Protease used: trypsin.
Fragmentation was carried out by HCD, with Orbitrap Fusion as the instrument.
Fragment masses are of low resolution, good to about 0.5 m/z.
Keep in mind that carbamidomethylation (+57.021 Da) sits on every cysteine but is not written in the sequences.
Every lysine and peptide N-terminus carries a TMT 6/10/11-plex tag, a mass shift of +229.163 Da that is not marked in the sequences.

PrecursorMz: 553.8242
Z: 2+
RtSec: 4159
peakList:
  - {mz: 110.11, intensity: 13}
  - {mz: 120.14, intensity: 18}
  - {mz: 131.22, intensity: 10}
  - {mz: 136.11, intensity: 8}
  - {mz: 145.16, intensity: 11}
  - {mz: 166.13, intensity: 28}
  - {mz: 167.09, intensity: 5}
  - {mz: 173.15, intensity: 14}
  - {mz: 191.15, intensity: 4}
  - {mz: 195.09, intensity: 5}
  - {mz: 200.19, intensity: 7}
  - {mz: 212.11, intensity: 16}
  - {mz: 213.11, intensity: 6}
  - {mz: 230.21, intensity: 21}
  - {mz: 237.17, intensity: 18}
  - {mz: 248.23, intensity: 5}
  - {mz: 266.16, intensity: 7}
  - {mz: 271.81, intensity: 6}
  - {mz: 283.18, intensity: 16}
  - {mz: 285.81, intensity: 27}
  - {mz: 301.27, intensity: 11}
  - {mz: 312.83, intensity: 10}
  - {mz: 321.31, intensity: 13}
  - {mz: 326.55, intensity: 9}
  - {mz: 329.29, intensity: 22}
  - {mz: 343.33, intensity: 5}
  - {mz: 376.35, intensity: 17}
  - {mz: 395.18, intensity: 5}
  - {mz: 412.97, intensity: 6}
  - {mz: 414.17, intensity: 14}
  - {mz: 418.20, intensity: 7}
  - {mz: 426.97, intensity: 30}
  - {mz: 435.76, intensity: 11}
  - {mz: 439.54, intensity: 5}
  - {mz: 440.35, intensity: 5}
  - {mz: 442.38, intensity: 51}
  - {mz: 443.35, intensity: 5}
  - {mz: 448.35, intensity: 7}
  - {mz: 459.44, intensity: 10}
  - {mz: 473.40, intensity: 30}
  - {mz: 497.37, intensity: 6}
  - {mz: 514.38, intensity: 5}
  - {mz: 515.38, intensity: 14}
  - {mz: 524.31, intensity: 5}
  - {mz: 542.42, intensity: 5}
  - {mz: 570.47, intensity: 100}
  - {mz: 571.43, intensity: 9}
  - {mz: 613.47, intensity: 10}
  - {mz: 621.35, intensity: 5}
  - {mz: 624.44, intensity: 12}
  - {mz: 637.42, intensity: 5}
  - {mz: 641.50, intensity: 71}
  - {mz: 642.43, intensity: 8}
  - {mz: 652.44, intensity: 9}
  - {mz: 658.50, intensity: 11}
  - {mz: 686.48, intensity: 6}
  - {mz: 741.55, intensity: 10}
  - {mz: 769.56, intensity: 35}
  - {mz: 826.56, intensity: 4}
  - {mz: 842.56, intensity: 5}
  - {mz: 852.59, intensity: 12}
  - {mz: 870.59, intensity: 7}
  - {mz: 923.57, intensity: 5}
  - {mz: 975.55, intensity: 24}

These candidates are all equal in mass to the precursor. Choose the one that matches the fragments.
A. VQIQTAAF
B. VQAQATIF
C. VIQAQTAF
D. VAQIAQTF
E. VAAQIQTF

C, peptide VIQAQTAF. Totals of matched b and y ions: 5 for A, 2 for B, 8 for C, 4 for D and 3 for E.

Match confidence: 99%
Peak labels: 570.47 -> b3, 641.50 -> b4, 442.38 -> b2, 769.56 -> b5, 166.13 -> y1, 329.29 -> b1, 120.14 -> Imm-F, 237.17 -> y2, 624.44 -> b4-NH3, 852.59 -> b6-H2O, 301.27 -> a1, 613.47 -> a4, 741.55 -> a5, 571.43 -> b3 13C, 642.43 -> b4 13C, 870.59 -> b6, 448.35 -> y4-H2O, 542.42 -> a3, 842.56 -> a6, 443.35 -> b2 13C, 923.57 -> b7-H2O